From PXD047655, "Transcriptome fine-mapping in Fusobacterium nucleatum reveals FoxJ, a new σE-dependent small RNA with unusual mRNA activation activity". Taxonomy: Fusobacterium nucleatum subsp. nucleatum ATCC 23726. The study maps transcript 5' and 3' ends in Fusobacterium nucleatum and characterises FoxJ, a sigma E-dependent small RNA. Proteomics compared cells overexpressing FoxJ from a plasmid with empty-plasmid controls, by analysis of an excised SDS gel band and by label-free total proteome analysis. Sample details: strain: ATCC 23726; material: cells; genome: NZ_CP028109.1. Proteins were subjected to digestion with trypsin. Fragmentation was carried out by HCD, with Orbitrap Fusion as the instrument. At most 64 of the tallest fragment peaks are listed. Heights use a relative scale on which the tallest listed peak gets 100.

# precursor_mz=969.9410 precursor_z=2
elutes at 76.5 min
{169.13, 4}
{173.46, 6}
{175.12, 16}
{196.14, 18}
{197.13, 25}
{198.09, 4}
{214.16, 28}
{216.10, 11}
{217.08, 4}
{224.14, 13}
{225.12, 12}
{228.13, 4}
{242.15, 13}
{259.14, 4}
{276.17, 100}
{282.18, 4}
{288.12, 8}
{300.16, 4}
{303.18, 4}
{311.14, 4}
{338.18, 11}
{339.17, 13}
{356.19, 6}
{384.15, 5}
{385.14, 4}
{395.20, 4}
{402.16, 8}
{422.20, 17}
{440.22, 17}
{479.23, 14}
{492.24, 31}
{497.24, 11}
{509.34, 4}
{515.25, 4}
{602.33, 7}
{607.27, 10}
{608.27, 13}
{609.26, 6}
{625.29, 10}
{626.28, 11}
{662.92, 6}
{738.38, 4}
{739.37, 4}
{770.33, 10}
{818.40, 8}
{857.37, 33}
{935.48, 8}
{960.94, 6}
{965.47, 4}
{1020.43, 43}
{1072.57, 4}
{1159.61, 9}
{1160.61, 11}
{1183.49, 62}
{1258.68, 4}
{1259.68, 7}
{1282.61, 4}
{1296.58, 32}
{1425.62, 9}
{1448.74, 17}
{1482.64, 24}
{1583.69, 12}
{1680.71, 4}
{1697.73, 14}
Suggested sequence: QLNTGEIYYSYDTDTR, confident, 99%
Chemical formula: C84H123N21O32
Monoisotopic mass: 1937.8643 Da
Matched intensity: 73%
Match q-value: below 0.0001
From protein: TIGR03545 family protein (HMPREF0397_0789, D5RC54)
Position in protein: 439-454
Precursor neutral mass: 1937.867 Da
Order taken from the database: Q1-L2, T13-D14
Annotation:
ion	m/z
y1	175.12
y2	276.17
y4	492.24
y5	607.27
y6	770.33
y7	857.37
y8	1020.43
y9	1183.49
y10	1296.58
y11	1425.62
y12	1482.64
y13	1583.69
y14	1697.73
b2	242.15
b3	356.19
y2-17	259.14
y14-17	1680.71
b2-18	224.14
b2-17	225.12
b3-18	338.18
b3-17	339.17
b4-17	440.22
b5-17	497.24
b6-18	625.29
b6-17	626.28
b7-18	738.38
b7-17	739.37
a2	214.16
precursor-18^2	960.94
internal-NT-18	198.09
internal-NT	216.10
internal-DT	217.08
internal-LN	228.13
internal-TGE	288.12
internal-GEI	300.16
internal-NTGE	402.16